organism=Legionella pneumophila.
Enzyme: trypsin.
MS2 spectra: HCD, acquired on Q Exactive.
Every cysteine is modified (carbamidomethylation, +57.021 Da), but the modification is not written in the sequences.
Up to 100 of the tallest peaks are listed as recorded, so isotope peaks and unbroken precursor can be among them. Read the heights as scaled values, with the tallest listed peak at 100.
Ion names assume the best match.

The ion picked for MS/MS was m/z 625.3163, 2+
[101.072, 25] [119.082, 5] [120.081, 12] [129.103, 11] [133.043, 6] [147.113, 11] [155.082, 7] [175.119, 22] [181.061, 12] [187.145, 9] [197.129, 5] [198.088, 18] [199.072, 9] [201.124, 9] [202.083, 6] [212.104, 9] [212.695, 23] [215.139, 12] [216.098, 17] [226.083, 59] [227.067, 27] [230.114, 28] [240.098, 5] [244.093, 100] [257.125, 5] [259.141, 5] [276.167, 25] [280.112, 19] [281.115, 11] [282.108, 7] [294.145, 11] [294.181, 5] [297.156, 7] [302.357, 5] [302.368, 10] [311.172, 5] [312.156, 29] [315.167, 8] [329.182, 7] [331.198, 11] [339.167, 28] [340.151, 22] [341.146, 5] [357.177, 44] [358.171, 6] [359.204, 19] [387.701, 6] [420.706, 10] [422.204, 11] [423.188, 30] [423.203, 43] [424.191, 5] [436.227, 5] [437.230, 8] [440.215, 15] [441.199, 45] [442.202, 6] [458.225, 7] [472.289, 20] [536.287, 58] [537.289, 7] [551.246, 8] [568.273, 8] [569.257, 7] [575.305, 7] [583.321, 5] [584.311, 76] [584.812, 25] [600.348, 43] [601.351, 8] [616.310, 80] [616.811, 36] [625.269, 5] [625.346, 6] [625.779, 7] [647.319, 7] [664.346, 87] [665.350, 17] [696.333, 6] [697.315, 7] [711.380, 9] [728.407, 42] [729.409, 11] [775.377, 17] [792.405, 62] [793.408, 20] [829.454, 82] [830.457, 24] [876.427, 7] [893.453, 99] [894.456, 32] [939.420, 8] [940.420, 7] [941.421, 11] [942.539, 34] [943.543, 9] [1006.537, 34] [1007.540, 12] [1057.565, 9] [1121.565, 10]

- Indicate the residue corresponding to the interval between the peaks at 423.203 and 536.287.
  Spacing 113.084 -> leucine or isoleucine (L/I), residue mass 113.084.

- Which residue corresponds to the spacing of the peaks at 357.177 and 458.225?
  The gap is 101.048, which matches threonine (T), residue mass 101.048.

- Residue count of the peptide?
  Its length is 10 residues.

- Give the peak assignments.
  175.12  y1 +R
276.17  y2 +T
423.20  y3 +M[Oxidation]
536.29  y4 +I
664.35  y5 +Q
792.41  y6 +Q
893.45  y7 +T
1006.54  y8 +I
1121.57  y9 +D
244.09  b2 +QD
357.18  b3 +I
458.23  b4 +T
259.14  y2-NH3
359.20  y3-CH4SO
472.29  y4-CH4SO
600.35  y5-CH4SO
647.32  y5-NH3
728.41  y6-CH4SO
775.38  y6-NH3
387.70  y6-H2O 2+
829.45  y7-CH4SO
876.43  y7-NH3
942.54  y8-CH4SO
1057.57  y9-CH4SO
226.08  b2-H2O
227.07  b2-NH3
339.17  b3-H2O
340.15  b3-NH3
440.22  b4-H2O
441.20  b4-NH3
568.27  b5-H2O
569.26  b5-NH3
696.33  b6-H2O
697.32  b6-NH3
101.07  a1
216.10  a2
329.18  a3
616.31  p-H2O 2+
187.15  internal IT-CO
197.13  internal IT-H2O
212.10  internal TQ-H2O
215.14  internal IT
230.11  internal TQ
257.13  internal QQ
358.17  internal TQQ
442.20  b4-NH3 isotope
537.29  y4 isotope
601.35  y5-CH4SO isotope
616.81  p-H2O 2+ isotope
665.35  y5 isotope
729.41  y6-CH4SO isotope
793.41  y6 isotope
830.46  y7-CH4SO isotope
894.46  y7 isotope
943.54  y8-CH4SO isotope
1007.54  y8 isotope

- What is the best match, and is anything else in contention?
  QDITQQIM[Oxidation]TR
ID confidence: 99%

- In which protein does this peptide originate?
  NADH-quinone oxidoreductase subunit J (O6C86_04675, A0AAP3HCY4), residues 196 to 205 (shared; other genes: 5).

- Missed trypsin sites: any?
  No missed cleavages.

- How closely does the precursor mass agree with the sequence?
  Expected m/z 625.3139; deviation +3.8 ppm.

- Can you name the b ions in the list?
  b2, b3 and b4.